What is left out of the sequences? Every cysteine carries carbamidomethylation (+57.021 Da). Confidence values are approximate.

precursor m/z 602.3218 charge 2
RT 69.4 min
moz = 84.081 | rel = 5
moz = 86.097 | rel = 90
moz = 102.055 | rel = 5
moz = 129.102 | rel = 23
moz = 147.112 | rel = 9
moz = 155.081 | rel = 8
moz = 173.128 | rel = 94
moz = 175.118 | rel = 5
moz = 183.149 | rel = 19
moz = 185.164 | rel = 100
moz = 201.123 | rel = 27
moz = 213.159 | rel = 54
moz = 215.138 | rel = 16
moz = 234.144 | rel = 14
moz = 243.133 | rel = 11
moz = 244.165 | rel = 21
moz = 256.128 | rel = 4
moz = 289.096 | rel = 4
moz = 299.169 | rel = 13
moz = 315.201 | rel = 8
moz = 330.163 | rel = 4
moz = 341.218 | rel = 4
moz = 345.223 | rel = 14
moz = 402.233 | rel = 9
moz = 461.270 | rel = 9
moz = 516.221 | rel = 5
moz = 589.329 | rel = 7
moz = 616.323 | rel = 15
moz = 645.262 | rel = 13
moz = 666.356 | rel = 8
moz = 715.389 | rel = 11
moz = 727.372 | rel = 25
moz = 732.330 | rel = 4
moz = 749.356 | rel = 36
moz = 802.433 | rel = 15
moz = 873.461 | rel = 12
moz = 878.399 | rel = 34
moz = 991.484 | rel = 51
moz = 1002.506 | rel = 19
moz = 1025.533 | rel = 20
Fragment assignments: 147.112 (y1), 234.144 (y2), 461.270 (y4), 589.329 (y5), 749.356 (y6), 878.399 (y7), 991.484 (y8), 213.159 (b2), 129.102 (y1-H2O), 732.330 (y6-NH3), 185.164 (a2), 173.128 (internal IS-CO), 201.123 (internal IS), 215.138 (internal LE-CO), 243.133 (internal LE), 289.096 (internal CQ), 516.221 (internal CQNI), 84.081 (imm. K-NH3), 86.097 (imm. L/I), 102.055 (imm. E)
Candidate peptides:
  LVLECQNISK - secure, 99%
PTMs: only the fixed ones
Monoisotopic mass: 1202.6329 Da
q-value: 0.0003
Precursor neutral mass: 1202.629 Da
Order not shown by the fragments: L1-V2, N7-I8

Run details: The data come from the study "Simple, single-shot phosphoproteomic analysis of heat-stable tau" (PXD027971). The study's record names Macaca mulatta and Rattus norvegicus. Conditions of this sample: material: dorsolateral prefrontal cortex; time: 7 years of age; age group: young; extract: heat-stable fraction, total lysate (unenriched). The proteins had been digested by trypsin. Spectra were acquired on Q Exactive.